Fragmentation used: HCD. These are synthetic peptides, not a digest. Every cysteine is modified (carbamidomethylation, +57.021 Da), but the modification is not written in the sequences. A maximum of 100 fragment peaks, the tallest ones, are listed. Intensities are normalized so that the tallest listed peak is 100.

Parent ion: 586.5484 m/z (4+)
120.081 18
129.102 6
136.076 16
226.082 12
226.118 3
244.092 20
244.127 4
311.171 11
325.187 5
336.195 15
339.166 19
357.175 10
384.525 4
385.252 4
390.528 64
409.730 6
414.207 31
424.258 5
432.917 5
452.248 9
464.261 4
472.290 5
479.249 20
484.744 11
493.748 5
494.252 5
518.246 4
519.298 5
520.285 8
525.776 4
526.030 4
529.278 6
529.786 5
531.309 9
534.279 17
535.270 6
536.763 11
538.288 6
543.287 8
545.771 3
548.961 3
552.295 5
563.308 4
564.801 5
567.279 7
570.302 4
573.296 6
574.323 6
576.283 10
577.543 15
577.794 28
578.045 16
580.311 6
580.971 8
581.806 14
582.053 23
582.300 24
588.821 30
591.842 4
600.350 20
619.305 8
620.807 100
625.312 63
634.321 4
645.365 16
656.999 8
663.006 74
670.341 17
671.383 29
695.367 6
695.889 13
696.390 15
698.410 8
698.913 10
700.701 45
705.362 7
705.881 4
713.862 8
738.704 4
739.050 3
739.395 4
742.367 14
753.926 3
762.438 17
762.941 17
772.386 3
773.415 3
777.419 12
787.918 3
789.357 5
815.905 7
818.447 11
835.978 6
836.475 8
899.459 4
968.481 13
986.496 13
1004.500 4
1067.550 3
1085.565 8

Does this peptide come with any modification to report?
No modifications to list.

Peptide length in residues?
Length: 21 residues.

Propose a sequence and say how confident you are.
ENLLDKFGSVAPDGQYHSPIR
ID confidence: secure

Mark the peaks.
385.252 [y3]; 472.290 [y4]; 479.249 [y8^2]; 536.763 [y9^2]; 390.528 [y10^3]; 620.807 [y11^2]; 414.207 [y11^3]; 670.341 [y12^2]; 713.862 [y13^2]; 742.367 [y14^2]; 815.905 [y15^2]; 625.312 [y17^3]; 663.006 [y18^3]; 700.701 [y19^3]; 525.776 [y19^4]; 244.092 [b2]; 357.175 [b3]; 1004.500 [b9]; 552.295 [b10^2]; 576.283 [y10-H2O^2]; 226.082 [b2-H2O]; 339.166 [b3-H2O]; 452.248 [b4-H2O]; 567.279 [b5-H2O]; 695.367 [b6-H2O]; 899.459 [b8-H2O]; 986.496 [b9-H2O]; 493.748 [b9-H2O^2]; 1085.565 [b10-H2O]; 543.287 [b10-H2O^2]; 244.127 [int(DK)]; 120.081 [F immonium]; 136.076 [Y immonium]; 494.252 [b9-H2O^2 isotope]; 526.030 [y19^4 isotope]